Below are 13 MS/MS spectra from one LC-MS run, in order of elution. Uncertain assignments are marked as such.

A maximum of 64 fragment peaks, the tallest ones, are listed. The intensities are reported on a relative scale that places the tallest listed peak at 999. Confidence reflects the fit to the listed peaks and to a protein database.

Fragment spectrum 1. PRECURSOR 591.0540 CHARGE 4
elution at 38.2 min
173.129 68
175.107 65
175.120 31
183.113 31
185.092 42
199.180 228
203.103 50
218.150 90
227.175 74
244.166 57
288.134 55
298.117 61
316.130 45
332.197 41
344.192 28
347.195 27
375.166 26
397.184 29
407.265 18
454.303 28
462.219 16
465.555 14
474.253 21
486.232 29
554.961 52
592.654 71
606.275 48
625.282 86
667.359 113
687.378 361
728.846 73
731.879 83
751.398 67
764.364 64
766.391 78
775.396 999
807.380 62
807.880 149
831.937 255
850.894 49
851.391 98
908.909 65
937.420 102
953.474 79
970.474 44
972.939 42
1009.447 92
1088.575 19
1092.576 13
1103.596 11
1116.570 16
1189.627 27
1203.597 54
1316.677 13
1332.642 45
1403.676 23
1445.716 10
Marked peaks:
y7: 687.38
a2: 175.11
b2: 203.10
b2-18: 185.09
y1: 175.12
y7^2: 344.19
y11: 1189.63
y10: 1092.58
Putative IDs:
- TTTVSGAHQAFAPYNKPSLSGAR (60%)
- anything else (40%)
Neutral mass: 2360.187 Da

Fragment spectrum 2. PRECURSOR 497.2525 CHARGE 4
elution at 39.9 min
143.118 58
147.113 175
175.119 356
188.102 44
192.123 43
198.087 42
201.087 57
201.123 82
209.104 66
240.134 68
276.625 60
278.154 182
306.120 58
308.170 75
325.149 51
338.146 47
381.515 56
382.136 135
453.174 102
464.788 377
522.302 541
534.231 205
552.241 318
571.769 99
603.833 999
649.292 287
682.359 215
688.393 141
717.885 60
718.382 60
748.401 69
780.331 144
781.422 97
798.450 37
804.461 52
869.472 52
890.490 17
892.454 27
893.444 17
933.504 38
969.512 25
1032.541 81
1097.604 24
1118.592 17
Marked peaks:
y9^2: 603.83
y8^2: 522.30
y7^2: 464.79
y1: 175.12
b5: 552.24
b6: 649.29
b5-18: 534.23
b7: 780.33
internal HED: 382.14
internal AHED: 453.17
b3: 308.17
internal AH: 209.10
b5^2: 276.63
y11^2+i: 718.38
y11^2: 717.89
a2: 143.12
b6^2: 325.15
internal AHE: 338.15
y6-17: 798.45
Putative IDs:
- VAHEDPMYDIIRENKR (90%)
Bonds covered: 7 of 15 | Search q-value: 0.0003 | Neutral mass: 1984.981 Da

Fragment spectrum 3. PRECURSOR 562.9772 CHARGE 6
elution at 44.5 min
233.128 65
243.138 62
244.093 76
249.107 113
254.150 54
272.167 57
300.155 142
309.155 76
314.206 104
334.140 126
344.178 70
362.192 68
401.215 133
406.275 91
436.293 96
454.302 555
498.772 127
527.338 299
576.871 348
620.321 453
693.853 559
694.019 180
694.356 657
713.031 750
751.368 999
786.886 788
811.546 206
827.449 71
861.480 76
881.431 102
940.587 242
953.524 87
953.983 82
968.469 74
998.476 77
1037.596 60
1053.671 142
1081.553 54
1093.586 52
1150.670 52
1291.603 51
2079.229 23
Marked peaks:
y4: 454.30
y10^2: 576.87
y9^2: 527.34
y8: 940.59
y7: 811.55
y9: 1053.67
b3: 334.14
internal SLL: 314.21
y4-18: 436.29
y7^2: 406.28
internal NPP: 309.16
Putative IDs:
- FADQKNPPNQSSNERPPSLLVIETKKPPLK (60%)
- anything else (40%)
Neutral mass: 3371.820 Da

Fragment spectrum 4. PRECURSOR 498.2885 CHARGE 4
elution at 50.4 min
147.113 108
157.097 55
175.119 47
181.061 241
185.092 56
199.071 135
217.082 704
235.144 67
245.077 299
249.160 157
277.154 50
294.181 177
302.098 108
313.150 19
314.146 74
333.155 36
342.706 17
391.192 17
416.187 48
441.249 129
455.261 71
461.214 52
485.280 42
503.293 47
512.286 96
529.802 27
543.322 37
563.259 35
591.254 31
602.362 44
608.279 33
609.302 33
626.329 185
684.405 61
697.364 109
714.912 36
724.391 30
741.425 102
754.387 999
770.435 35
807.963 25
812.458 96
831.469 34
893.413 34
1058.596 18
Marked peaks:
a2: 249.16
y1: 147.11
b2: 277.15
y4: 503.29
y5: 602.36
y4-18: 485.28
y13^2: 714.91
y7: 831.47
y10^2: 529.80
y15^2: 807.96
y10: 1058.60
Putative IDs:
- LYVSVKEIGGLTQVNKNK (90%)
Bonds covered: 8 of 17 | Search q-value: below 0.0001 | Neutral mass: 1989.125 Da

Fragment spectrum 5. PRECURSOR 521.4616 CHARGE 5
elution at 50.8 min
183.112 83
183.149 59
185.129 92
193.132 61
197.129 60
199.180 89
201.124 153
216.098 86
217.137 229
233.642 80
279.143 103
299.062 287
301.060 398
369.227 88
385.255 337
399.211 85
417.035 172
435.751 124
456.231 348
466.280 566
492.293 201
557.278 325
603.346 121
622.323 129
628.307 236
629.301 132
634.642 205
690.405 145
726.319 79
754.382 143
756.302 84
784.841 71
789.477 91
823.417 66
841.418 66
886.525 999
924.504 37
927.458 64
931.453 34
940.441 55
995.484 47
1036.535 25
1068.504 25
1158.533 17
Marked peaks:
y4: 456.23
y5: 557.28
y6: 628.31
y5^2: 279.14
y3: 399.21
b6: 756.30
y15-18^2: 823.42
b8: 940.44
y17^2: 924.50
Putative IDs:
- (-17.03)-QMQTHFLALKEHLTNEAATGSHR (90%)
Bonds covered: 6 of 22 | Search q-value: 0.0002 | Neutral mass: 2602.272 Da

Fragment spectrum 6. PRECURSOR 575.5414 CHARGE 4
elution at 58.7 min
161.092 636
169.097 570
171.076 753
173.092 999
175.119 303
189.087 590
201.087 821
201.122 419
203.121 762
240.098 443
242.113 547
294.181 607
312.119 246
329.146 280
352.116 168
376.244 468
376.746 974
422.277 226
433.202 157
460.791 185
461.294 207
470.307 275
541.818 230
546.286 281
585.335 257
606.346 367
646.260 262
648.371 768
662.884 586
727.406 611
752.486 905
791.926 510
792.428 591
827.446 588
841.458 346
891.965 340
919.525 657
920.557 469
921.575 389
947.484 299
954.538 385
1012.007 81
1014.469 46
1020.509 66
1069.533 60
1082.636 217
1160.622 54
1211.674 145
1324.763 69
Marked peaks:
internal TA: 173.09
internal AE: 201.09
b2-18: 171.08
a2: 161.09
y11^2: 727.41
y2: 294.18
y12^2+i: 792.43
b2: 189.09
y13^2: 827.45
y10^2: 662.88
b3-18: 242.11
y12^2: 791.93
y7: 954.54
y9^2: 606.35
y6: 841.46
y14^2: 891.97
y15-17^2: 947.48
internal AEQ: 329.15
b6: 646.26
y4: 585.34
y8^2: 541.82
y3: 422.28
y8: 1082.64
y9: 1211.67
y16-17^2: 1012.01
y10: 1324.76
y16^2: 1020.51
Putative IDs:
- STAEQEAEELEKLQQYKFK (99%)
Bonds covered: 14 of 18 | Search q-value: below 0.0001 | Neutral mass: 2298.136 Da

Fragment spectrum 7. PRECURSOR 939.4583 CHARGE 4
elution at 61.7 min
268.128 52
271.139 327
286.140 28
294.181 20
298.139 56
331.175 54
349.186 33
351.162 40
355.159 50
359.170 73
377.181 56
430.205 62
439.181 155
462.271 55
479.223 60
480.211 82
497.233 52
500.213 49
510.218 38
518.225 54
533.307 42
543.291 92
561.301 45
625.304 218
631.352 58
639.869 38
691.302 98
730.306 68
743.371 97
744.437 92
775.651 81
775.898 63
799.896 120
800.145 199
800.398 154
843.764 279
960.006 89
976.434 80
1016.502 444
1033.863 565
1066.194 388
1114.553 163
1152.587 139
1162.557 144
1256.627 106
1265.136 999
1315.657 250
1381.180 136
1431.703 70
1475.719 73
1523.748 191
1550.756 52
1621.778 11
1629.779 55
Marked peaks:
y19^2: 1265.14
b3: 271.14
y19^3: 843.76
y20^2: 1315.66
y24^2: 1523.75
internal PEPD: 439.18
y17^2: 1152.59
y21^2: 1381.18
y19-17^2: 1256.63
b7-18: 691.30
y6: 744.44
y12^3: 543.29
y14^2: 960.01
b5-17: 480.21
b10-18: 976.43
y22^2: 1431.70
b5-18: 479.22
y5: 631.35
internal APE: 298.14
y26^2: 1629.78
internal PSTMT: 518.23
internal PST-18: 268.13
b5: 497.23
internal PQE: 355.16
b4-17: 351.16
y10^2: 639.87
internal PST: 286.14
Putative IDs:
- QAAPEPDPSTMTPQEQQQYWYRQHLLSLQQR (90%)
Bonds covered: 13 of 30 | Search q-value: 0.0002 | Neutral mass: 3753.804 Da

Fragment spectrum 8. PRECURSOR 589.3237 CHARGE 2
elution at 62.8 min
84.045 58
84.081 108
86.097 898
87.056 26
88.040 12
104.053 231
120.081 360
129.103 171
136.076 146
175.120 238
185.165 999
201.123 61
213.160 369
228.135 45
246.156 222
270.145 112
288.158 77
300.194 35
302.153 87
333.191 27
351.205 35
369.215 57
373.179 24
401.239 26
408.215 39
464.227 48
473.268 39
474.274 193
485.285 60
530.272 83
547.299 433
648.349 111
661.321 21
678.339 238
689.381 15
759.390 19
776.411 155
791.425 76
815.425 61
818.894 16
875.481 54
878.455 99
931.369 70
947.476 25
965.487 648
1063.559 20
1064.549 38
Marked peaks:
a2: 185.17
L/I immonium: 86.10
y8: 965.49
y4: 547.30
b2: 213.16
F immonium: 120.08
y5: 678.34
y1: 175.12
M immonium: 104.05
internal SSL-18: 270.15
y7: 878.46
y4-17: 530.27
internal SSL: 288.16
y6: 791.43
internal SL: 201.12
Q-17 immonium: 84.05
b4-18: 369.22
y9: 1064.55
b3: 300.19
y8-18: 947.48
Putative IDs:
- LVSSLMPFQR (99%)
Bonds covered: 7 of 9 | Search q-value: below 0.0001 | Neutral mass: 1176.633 Da

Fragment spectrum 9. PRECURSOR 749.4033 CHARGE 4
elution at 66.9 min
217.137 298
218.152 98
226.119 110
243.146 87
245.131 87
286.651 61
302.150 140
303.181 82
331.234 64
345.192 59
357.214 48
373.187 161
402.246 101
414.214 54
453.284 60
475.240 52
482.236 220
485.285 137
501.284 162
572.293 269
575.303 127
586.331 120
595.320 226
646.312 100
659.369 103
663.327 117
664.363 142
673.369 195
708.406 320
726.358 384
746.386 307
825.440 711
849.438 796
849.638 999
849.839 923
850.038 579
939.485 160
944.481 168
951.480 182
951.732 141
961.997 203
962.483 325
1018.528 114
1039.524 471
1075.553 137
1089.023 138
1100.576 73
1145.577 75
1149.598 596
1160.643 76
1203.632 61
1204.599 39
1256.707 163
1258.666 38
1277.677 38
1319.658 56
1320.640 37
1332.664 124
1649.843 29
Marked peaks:
y15^2: 825.44
y10: 1149.60
b8: 746.39
b13^2: 673.37
internal PGFAK: 501.28
internal PGFA: 373.19
b13-18^2: 664.36
internal FPG: 302.15
y10^2: 575.30
y2: 218.15
y3: 331.23
internal PLNK: 453.28
internal KPGM: 414.21
Putative IDs:
- AGASSMKLPLNKFPGFAKPGMEQYLLAK (60%)
- anything else (40%)
Neutral mass: 2993.584 Da
Probable second peptide in the scan: RVFEMVEALQEHPRDPNQILIGYSR (4+, m/z 750.14): y4 482.24, y5 595.32, b5 663.33, y6 708.41, b8 962.48, y10 1160.64, b11 1332.66

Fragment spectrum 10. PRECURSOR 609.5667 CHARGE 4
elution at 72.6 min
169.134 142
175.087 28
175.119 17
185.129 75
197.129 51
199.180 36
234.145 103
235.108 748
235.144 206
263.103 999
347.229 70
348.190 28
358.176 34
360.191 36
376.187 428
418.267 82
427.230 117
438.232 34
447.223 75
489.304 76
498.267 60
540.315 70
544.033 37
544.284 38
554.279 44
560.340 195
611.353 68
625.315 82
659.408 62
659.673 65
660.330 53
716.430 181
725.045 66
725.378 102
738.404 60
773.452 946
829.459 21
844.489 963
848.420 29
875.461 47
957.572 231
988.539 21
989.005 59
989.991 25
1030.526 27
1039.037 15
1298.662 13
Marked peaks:
a2: 235.14
y19^3+i: 725.38
y5: 625.32
y19^3: 725.05
y17^3: 659.67
y6: 738.40
y17^2: 989.01
y7: 875.46
y4: 554.28
y19^4+i: 544.28
y19^4: 544.03
b3: 360.19
y7^2: 438.23
y8: 988.54
y14^2: 829.46
y1: 175.12
Putative IDs:
- YVPVSCEKEVEALLHLAHQNR (90%)
Bonds covered: 10 of 20 | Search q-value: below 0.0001 | Neutral mass: 2434.238 Da
Probable second peptide in the scan: DFLAGGVAAAISK (2+, m/z 610.34): y2 234.15, b2 263.10, y3 347.23, b3 376.19, y4 418.27, b4 447.22, y5 489.30, y6 560.34, y7 659.41, y8 716.43, y9 773.45, y10 844.49, y11 957.57

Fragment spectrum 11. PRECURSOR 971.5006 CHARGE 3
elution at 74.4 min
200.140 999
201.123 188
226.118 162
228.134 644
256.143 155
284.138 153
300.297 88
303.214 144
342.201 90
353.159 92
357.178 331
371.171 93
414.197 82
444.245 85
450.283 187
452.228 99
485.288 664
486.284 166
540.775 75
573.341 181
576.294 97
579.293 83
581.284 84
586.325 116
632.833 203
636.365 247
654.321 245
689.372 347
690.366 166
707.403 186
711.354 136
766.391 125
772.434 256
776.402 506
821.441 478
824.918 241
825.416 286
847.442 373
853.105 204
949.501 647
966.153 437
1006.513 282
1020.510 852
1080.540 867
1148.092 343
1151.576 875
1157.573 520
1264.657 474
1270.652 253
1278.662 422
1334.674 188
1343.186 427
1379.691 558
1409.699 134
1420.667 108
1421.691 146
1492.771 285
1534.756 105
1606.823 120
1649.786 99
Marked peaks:
a2: 200.14
y9: 1151.58
y8: 1080.54
y7: 949.50
b2: 228.13
y11: 1379.69
y6: 821.44
y10: 1264.66
y23^2: 1343.19
y22^2: 1278.66
b3: 357.18
b15^2+i: 825.42
y12: 1492.77
y4: 636.37
b12^2: 654.32
b15^2: 824.92
y10^2: 632.83
y23-17^2: 1334.67
y3: 450.28
y5: 707.40
y5-17: 690.37
y2: 303.21
internal QHVS: 452.23
y9^2: 576.29
internal GANQ: 371.17
internal LLD: 342.20
internal VSKE: 444.25
b11-17^2: 581.28
b4: 414.20
y8^2: 540.78
Putative IDs:
- NLEGANQHVSKELLDLAMQNAWFRK (99%)
Bonds covered: 15 of 24 | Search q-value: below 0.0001 | Neutral mass: 2911.480 Da

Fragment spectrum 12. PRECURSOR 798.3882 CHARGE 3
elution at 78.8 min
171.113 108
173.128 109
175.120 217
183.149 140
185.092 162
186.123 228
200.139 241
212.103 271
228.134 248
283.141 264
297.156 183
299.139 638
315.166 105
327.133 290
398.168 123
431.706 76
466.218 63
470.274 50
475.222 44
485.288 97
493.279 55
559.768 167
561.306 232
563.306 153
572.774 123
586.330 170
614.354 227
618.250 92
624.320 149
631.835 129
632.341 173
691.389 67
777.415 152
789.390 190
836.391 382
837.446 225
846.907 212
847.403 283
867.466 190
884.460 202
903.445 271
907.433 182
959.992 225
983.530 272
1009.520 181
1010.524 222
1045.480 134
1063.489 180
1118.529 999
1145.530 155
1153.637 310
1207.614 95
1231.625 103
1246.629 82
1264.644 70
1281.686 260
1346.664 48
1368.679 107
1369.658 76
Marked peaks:
y10: 1118.53
y7: 836.39
b2-18: 212.10
b3-18: 283.14
internal NLS-18: 297.16
y8: 907.43
b10: 1063.49
y10^2: 559.77
b11-17: 1145.53
y5: 624.32
b10-18: 1045.48
internal NAPD: 398.17
internal NLS: 315.17
y11: 1231.63
b6-17: 618.25
y4: 493.28
Putative IDs:
- QTAGNYNLSNVLPNAPDMAQFK (90%)
Bonds covered: 7 of 21 | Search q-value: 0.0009 | Neutral mass: 2392.143 Da

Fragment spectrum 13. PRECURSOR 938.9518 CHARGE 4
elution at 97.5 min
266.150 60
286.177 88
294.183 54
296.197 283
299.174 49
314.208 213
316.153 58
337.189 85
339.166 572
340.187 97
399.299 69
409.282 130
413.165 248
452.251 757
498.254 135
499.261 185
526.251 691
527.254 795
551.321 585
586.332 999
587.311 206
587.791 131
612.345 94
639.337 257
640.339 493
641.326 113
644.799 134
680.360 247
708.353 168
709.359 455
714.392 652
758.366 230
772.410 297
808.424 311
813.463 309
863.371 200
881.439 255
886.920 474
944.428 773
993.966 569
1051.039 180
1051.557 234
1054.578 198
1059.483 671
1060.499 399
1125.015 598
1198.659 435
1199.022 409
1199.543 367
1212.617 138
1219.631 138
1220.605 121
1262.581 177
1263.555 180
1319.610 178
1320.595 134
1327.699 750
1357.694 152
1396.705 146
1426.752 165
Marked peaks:
y17^2: 944.43
y19^2: 1059.48
y20^2: 1125.02
y18^2: 993.97
y16^2: 886.92
b3-18: 296.20
y14^2: 758.37
b3: 314.21
y23^2: 1319.61
y22^2: 1262.58
b11: 1357.69
b10-17: 1212.62
y12^2: 644.80
b4-18: 409.28
internal PLE: 340.19
internal IDS: 316.15
Putative IDs:
- LLSLPLEYWNQFMMVDQENIDSQRGNGNSTPR (90%)
Bonds covered: 11 of 31 | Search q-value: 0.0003 | Neutral mass: 3751.778 Da

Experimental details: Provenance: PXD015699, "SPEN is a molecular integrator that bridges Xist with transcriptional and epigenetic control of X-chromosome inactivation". The sample was taken from Mus musculus. Sample details: material: nuclear extract; extract: GFP-trap immunoprecipitate. The protease here was trypsin. Precursors were fragmented using HCD; instrument: Q Exactive HF-X.